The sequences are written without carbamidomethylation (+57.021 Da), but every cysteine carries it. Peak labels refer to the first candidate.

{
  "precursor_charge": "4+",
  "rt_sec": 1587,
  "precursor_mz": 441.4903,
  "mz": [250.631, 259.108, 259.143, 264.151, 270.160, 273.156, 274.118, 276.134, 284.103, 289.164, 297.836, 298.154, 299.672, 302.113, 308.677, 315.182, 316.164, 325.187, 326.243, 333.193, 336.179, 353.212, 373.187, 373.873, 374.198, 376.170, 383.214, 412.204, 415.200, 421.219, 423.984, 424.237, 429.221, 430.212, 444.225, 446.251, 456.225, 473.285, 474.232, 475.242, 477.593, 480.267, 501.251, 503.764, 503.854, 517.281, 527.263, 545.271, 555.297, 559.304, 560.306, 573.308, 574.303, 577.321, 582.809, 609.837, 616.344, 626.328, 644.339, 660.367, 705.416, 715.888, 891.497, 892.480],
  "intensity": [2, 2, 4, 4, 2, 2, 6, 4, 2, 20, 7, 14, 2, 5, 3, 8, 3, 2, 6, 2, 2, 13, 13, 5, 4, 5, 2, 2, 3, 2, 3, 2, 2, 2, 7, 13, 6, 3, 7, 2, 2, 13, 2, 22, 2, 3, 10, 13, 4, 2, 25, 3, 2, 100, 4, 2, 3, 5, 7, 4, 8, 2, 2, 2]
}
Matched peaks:
383.214,y3
480.267,y4
577.321,y5
289.164,y5²⁺
705.416,y6
353.212,y6²⁺
891.497,y7
446.251,y7²⁺
297.836,y7³⁺
503.764,y8²⁺
336.179,y8³⁺
560.306,y9²⁺
373.873,y9³⁺
609.837,y10²⁺
660.367,y11²⁺
316.164,b3
444.225,b4
545.271,b5
644.339,b6
715.888,y12-NH3²⁺
298.154,b3-H2O
527.263,b5-H2O
626.328,b6-H2O
616.344,a6
274.118,int. DW-CO
276.134,int. FQ
302.113,int. DW
315.182,int. WK
373.187,int. PFQ
415.200,int. LDW
430.212,int. DWK
474.232,int. PFQT
Peptide: APFQTVLDWKPPHAR
Estimated probability: 0.99
Competing matches: none close
Calculated mass: 1761.9315 Da
Precursor mass error: +0.4 ppm
Share of listed intensity explained: 80%
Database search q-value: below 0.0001
Protein: Acetyl-coenzyme A synthetase (acsA, Q1D984)
Position in protein: 70-84
Stretches of unproven order: A1-F3, H13-R15

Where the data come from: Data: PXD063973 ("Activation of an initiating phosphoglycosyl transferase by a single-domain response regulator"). The biological material was derived from Myxococcus xanthus DK 1622. Digested with trypsin. Data were collected with HCD fragmentation on Orbitrap Exploris 480.